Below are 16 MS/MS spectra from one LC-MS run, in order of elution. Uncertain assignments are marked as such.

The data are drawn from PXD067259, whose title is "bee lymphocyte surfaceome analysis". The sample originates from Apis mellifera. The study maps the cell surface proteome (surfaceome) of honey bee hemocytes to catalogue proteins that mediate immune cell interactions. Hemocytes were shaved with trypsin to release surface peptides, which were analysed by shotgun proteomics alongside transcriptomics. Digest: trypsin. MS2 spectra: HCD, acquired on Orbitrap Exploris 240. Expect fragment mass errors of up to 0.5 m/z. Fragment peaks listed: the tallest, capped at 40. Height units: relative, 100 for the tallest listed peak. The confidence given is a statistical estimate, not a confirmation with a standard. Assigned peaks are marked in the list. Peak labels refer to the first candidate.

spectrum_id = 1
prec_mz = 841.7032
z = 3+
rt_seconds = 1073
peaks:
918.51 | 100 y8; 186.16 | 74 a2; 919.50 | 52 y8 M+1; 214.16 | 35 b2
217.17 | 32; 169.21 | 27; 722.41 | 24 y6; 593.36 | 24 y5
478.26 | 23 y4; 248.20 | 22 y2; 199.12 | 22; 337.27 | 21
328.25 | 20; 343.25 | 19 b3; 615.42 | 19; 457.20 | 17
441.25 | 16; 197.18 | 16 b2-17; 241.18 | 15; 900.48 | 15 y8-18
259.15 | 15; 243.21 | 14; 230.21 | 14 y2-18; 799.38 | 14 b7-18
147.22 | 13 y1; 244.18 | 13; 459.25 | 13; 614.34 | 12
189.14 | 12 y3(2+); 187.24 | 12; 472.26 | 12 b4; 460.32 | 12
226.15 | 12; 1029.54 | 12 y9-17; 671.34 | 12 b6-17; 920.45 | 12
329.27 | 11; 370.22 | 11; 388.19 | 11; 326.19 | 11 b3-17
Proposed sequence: NVEEESEISESENQPVEDTETK isolated at M+1
Probability correct: 90%
Alternatives: none
Calculated mass: 2521.0827 Da
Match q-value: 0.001
From protein: Titin (LOC724192, A0A7M7FXL2)
Position in protein: 715-736
Taxon: Apis mellifera
Observed mass: 2522.088 Da (M+1 peak)

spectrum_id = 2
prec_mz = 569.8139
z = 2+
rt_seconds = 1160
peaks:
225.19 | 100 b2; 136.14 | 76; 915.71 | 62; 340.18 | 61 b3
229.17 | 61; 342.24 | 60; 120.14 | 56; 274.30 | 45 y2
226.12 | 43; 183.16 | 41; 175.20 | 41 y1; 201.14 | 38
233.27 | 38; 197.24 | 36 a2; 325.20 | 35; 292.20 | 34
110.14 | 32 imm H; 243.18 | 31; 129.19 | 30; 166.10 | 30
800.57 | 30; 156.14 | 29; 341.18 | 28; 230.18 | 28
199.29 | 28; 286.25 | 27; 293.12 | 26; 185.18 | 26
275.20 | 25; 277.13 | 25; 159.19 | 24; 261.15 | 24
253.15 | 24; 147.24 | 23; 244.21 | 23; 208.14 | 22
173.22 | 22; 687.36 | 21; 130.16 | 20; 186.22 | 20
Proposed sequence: SHDLLVAEVR
Probability correct: 35%
Alternatives: other, probability 65%
Observed mass: 1137.613 Da

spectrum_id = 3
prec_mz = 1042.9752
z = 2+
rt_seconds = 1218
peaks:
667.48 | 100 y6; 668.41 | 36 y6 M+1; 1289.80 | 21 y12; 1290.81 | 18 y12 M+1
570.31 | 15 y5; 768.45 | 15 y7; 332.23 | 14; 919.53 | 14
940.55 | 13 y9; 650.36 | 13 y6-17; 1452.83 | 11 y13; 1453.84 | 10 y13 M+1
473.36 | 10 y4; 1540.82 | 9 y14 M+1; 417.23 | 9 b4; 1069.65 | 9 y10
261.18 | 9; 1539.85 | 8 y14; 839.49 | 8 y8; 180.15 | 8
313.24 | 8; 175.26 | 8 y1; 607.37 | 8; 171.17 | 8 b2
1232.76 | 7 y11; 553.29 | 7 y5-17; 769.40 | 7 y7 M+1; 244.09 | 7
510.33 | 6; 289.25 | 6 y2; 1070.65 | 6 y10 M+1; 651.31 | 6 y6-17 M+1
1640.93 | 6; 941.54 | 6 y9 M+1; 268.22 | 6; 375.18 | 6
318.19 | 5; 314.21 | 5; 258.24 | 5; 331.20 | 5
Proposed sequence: VAMDQSYGYETATPPPSNR isolated at M+1
Probability correct: 99%
Alternatives: none
Calculated mass: 2082.9317 Da
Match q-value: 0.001
From protein: KH domain-containing, RNA-binding, signal transduction-associated protein 2 isoform X1 (408710, A0A7M7R558)
Position in protein: 284-302
Taxon: Apis mellifera
Observed mass: 2083.936 Da (M+1 peak)

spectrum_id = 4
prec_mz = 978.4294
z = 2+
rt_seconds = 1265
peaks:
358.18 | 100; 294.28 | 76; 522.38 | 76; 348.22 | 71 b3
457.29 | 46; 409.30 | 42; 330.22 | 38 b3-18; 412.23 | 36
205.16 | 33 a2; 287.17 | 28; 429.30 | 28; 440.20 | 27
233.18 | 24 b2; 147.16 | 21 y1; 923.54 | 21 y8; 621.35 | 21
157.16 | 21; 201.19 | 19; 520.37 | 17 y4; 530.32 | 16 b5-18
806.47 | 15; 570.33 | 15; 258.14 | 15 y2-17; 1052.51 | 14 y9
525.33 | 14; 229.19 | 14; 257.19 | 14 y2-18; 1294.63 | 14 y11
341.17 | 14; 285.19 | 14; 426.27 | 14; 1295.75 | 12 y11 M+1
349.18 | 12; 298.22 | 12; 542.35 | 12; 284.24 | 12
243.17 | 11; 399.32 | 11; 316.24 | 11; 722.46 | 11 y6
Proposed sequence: TMDISINQESNSDNMQK isolated at M+1
Probability correct: 99%
Alternatives: none
Calculated mass: 1953.8408 Da
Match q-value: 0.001
From protein: Leucine-rich repeat-containing protein DDB_G0290503 (LOC113219404, A0A7M7SSA8)
Position in protein: 475-491
Taxon: Apis mellifera
Observed mass: 1954.844 Da (M+1 peak)

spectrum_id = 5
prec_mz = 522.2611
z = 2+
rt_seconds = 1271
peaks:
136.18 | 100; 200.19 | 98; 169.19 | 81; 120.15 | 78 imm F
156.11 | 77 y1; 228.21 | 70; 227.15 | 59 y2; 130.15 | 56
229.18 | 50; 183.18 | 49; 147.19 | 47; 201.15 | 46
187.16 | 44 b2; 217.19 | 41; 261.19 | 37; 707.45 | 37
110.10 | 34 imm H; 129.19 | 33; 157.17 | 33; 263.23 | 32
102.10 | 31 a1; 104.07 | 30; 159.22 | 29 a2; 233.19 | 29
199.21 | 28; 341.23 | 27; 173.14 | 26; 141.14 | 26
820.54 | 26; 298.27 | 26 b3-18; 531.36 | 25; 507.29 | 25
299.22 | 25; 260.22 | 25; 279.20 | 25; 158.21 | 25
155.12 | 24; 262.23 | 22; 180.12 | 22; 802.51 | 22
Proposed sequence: EGEVVFGVAH
Probability correct: 35%
Alternatives: other, probability 65%
Observed mass: 1042.508 Da

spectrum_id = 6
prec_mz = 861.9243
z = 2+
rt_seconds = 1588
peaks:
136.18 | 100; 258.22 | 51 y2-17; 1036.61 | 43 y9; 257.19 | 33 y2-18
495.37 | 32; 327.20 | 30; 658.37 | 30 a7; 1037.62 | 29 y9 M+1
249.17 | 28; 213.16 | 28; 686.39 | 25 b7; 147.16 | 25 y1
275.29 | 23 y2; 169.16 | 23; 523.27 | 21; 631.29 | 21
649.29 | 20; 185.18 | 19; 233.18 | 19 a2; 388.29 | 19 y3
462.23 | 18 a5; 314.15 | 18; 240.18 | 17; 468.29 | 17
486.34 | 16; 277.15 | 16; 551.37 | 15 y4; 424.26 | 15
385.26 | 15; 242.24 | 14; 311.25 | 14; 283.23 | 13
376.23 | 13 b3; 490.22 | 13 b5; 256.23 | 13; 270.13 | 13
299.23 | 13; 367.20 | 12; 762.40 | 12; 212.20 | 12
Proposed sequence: YPDGGPVPDTATYIQK isolated at M+1
Probability correct: 90%
Alternatives: none
Calculated mass: 1720.8308 Da
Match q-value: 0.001
From protein: ER membrane protein complex subunit 10 (LOC724750, A0A7M7MMW7)
Position in protein: 163-178
Taxon: Apis mellifera
Observed mass: 1721.834 Da (M+1 peak)

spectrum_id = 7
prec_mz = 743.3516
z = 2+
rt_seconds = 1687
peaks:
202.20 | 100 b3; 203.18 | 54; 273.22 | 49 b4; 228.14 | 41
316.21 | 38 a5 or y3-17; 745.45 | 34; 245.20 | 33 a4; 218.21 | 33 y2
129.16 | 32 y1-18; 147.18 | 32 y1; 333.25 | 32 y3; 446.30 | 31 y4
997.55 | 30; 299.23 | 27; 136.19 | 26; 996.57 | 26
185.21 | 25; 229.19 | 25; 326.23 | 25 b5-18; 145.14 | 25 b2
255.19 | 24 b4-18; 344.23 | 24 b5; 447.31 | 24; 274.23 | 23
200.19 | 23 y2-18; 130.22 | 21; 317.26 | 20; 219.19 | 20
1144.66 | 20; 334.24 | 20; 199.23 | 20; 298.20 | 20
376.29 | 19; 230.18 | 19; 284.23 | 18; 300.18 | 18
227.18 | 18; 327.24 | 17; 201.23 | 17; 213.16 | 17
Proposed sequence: SGGAAFSSNNFLDAK
Probability correct: 99%
Alternatives: none
Calculated mass: 1484.6896 Da
Precursor mass error: -0.6 ppm
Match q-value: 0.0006
From protein: Apolipophorins (LOC408961, A0A7M7SQ18)
Position in protein: 3308-3322
Taxon: Apis mellifera
Observed mass: 1484.689 Da

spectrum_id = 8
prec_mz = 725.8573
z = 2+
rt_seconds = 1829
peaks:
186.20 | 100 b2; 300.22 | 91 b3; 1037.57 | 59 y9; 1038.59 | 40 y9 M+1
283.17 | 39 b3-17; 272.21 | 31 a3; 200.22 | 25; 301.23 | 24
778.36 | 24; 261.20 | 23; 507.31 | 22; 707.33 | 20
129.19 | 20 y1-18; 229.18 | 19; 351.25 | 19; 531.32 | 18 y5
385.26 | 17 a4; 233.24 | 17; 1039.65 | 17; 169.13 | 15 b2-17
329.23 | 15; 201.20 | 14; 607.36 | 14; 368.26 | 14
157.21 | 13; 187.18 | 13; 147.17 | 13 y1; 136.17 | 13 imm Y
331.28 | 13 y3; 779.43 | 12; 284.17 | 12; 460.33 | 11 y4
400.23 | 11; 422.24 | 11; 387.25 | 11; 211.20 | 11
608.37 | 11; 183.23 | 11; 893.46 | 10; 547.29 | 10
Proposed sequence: ANNIPYMDAEALK isolated at M+1
Probability correct: 99%
Alternatives: none
Calculated mass: 1448.6970 Da
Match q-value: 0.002
From protein: Large ribosomal subunit protein uL1 (LOC413868, A0A7M7GQC3)
Position in protein: 79-91
Taxon: Apis mellifera
Observed mass: 1449.700 Da (M+1 peak)

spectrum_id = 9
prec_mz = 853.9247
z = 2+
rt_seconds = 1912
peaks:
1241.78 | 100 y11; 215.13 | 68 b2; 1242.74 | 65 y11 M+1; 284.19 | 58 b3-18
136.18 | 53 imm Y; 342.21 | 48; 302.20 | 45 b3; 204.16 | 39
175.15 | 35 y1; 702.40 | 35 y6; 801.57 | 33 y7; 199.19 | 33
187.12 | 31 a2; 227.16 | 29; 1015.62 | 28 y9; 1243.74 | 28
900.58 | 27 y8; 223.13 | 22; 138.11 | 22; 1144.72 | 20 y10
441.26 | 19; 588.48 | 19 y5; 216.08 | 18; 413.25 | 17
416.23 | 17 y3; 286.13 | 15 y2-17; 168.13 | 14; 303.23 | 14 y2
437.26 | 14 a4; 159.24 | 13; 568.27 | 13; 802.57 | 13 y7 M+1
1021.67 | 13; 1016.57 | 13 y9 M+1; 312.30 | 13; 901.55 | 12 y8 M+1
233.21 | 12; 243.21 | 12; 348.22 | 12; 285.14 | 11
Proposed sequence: VDSYPEDVVNTAIQR isolated at M+1
Probability correct: 99%
Alternatives: none
Calculated mass: 1704.8319 Da
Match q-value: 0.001
From protein: Uncharacterized protein LOC100577844 isoform X1 (100577844, A0A7M7G9Y8)
Position in protein: 115-129
Taxon: Apis mellifera
Observed mass: 1705.835 Da (M+1 peak)

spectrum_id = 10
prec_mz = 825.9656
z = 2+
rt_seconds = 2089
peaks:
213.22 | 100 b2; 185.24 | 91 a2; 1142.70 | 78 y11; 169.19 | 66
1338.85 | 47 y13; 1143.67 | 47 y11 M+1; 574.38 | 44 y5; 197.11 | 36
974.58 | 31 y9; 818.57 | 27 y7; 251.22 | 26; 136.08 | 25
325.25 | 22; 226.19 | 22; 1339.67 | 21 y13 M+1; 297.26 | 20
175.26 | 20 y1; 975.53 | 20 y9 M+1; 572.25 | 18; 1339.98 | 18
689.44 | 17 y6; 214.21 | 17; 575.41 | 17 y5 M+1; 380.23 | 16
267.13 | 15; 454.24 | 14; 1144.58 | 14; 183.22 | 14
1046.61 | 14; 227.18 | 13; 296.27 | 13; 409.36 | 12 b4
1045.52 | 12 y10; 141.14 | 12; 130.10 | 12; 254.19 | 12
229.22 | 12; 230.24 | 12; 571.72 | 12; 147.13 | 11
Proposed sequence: VIVPVPAGVEDGQTIR isolated at M+1
Probability correct: 99%
Alternatives: none
Calculated mass: 1648.9148 Da
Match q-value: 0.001
From protein: DnaJ homolog l(2)tid, mitochondrial (LOC411359, A0A7M7KYZ0)
Position in protein: 314-329
Taxon: Apis mellifera
Observed mass: 1649.917 Da (M+1 peak)

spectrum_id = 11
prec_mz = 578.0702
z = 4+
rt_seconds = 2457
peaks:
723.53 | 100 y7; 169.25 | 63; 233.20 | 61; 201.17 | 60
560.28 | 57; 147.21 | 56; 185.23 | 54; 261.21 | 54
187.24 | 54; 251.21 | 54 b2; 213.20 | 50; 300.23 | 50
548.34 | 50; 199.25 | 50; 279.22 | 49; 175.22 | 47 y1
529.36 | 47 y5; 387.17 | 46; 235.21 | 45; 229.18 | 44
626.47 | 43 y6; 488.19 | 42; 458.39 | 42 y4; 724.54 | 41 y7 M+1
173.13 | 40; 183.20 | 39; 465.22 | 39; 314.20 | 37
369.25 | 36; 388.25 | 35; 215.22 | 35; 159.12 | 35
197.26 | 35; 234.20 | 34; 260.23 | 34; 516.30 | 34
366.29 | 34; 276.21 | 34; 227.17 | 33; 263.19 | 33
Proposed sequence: LHHTINYELVHLDPPAAVLR isolated at M+1
Probability correct: 90%
Alternatives: none
Calculated mass: 2307.2488 Da
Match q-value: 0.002
From protein: protein-glutamine gamma-glutamyltransferase (LOC409425, A0A7M7L9D1)
Position in protein: 22-41
Taxon: Apis mellifera
Observed mass: 2308.252 Da (M+1 peak)

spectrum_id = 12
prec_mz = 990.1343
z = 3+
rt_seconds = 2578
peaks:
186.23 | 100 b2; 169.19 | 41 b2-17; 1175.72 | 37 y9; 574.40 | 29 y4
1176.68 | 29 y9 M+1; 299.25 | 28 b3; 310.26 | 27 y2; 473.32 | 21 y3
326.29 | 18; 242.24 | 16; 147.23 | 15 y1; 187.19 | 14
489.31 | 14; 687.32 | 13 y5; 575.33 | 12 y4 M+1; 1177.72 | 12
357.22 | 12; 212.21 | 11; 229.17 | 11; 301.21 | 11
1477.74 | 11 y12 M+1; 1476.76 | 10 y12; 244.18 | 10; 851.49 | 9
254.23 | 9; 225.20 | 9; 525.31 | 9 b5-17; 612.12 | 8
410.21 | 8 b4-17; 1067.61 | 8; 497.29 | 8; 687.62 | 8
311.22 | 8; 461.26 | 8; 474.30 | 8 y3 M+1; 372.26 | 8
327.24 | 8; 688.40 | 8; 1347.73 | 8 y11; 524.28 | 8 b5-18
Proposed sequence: GQLQDALSHYHAAVEGDPNNYLTYYK isolated at M+1
Probability correct: 90%
Alternatives: none
Calculated mass: 2966.3835 Da
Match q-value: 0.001
From protein: DnaJ homolog subfamily C member 3 (LOC413441, A0A7M7LPI2)
Position in protein: 40-65
Taxon: Apis mellifera
Observed mass: 2967.381 Da (M+1 peak)

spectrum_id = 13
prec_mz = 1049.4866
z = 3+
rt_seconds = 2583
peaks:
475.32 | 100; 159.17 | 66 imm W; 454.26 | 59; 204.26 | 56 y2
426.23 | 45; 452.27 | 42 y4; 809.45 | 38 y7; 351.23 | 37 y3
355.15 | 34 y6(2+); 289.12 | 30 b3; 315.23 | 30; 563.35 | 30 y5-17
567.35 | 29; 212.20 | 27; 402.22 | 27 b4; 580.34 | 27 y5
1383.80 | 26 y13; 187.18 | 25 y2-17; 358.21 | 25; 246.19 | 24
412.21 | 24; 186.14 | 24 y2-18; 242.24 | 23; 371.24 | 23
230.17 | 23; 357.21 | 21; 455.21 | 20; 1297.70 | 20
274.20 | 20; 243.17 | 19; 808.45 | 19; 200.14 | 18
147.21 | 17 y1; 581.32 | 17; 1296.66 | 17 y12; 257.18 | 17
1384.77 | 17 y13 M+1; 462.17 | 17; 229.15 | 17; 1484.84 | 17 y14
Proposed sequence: SSNINQQLNNFSWQTSGSDDLTQQTFGK isolated at M+1
Probability correct: 85%
Alternatives: other, probability 15%
Calculated mass: 3144.4384 Da
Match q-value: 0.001
From protein: Bee antiviral protein-1 (bap-1, A0A222LPT2)
Position in protein: 710-737
Taxon: Apis mellifera
Observed mass: 3145.438 Da (M+1 peak)

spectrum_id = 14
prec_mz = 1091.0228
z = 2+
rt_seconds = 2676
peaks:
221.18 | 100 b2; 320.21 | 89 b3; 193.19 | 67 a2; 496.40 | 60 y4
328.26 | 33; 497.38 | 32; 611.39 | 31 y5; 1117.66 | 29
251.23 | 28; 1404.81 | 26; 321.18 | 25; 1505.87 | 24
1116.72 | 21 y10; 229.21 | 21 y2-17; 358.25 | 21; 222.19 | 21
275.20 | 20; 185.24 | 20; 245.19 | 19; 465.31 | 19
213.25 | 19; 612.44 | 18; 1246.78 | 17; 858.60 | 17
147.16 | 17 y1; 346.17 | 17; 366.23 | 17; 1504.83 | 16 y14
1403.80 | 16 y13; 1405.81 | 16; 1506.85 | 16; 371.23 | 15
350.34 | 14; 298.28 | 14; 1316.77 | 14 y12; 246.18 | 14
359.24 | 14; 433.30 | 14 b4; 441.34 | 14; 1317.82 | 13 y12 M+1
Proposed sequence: GYVLDETSAEGSDFVDHLVK
Probability correct: 99%
Alternatives: none
Calculated mass: 2180.0273 Da
Precursor mass error: +1.7 ppm
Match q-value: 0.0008
From protein: Apolipophorins (LOC408961, A0A7M7SQ18)
Position in protein: 2462-2481
Taxon: Apis mellifera
Observed mass: 2180.031 Da

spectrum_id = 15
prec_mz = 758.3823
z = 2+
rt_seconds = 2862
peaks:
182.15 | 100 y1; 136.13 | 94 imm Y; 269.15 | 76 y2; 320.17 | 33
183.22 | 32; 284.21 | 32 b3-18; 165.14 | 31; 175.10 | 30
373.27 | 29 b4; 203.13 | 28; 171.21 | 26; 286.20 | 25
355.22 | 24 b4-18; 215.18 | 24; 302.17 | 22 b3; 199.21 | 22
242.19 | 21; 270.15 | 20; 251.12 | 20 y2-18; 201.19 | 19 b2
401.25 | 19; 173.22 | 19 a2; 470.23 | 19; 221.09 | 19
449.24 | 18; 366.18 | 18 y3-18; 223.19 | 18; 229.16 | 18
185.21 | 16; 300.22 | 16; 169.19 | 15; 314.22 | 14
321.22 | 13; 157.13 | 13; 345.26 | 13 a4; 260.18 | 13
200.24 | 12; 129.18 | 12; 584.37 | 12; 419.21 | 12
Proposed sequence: ISTAIDLGYVVDSY
Probability correct: 85%
Alternatives: other, probability 15%
Calculated mass: 1514.7504 Da
Precursor mass error: -0.3 ppm
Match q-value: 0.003
From protein: Hexamerin 70b (Hex70b, Q6J4Q1)
Position in protein: 333-346
Taxon: Apis mellifera
Observed mass: 1514.750 Da

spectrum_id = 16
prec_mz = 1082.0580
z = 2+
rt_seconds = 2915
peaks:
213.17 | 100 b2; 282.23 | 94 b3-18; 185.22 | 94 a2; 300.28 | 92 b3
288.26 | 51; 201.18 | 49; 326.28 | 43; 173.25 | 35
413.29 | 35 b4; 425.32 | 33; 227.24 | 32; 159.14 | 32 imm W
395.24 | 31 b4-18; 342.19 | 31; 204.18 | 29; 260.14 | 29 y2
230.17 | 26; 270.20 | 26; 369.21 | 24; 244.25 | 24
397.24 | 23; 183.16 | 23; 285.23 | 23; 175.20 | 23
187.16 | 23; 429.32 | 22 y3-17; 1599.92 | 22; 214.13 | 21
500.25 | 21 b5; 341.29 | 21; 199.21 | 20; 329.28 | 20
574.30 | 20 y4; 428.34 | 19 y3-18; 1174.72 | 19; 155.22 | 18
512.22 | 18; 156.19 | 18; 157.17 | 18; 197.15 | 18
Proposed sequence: VISISPDLVETDM[Oxidation]TAQWLK isolated at M+1
Probability correct: 90%
Alternatives: none
Calculated mass: 2161.0977 Da
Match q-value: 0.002
Observed mass: 2162.101 Da (M+1 peak)